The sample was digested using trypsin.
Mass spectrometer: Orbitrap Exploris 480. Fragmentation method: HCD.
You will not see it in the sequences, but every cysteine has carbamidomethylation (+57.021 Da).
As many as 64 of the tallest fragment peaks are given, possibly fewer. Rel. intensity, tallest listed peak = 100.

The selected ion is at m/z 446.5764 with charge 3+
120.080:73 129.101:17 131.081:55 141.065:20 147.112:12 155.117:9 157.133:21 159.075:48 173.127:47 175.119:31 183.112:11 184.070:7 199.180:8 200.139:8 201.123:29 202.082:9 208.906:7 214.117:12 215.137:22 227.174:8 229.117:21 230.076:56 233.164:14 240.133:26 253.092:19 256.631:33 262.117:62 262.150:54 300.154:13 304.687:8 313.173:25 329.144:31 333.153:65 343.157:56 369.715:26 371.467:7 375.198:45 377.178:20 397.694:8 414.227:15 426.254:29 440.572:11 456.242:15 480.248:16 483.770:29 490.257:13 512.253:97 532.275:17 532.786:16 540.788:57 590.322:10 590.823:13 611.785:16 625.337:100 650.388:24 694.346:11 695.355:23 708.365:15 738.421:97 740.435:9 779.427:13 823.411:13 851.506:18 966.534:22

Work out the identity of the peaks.
* 175.119 = y1
* 375.198 = y3
* 512.253 = y4
* 256.631 = y4^2
* 625.337 = y5
* 313.173 = y5^2
* 738.421 = y6
* 369.715 = y6^2
* 851.506 = y7
* 426.254 = y7^2
* 966.534 = y8
* 483.770 = y8^2
* 540.788 = y9^2
* 590.322 = y10^2
* 159.075 = b2
* 532.275 = y9-NH3^2
* 141.065 = b2-H2O
* 240.133 = b3-H2O
* 131.081 = a2
* 440.572 = precursor-H2O^3
* 173.127 = int TV-CO
* 183.112 = int TV-H2O
* 199.180 = int IL-CO
* 201.123 = int TV
* 202.082 = int ND-CO
* 214.117 = int VN
* 227.174 = int IL
* 229.117 = int DI
* 230.076 = int ND
* 329.144 = int VND
* 343.157 = int NDI
* 456.242 = int NDIL
* 590.823 = y10^2 iso1

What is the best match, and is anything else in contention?
GTVNDILLHAER
Confidence: high
Other candidates: none in contention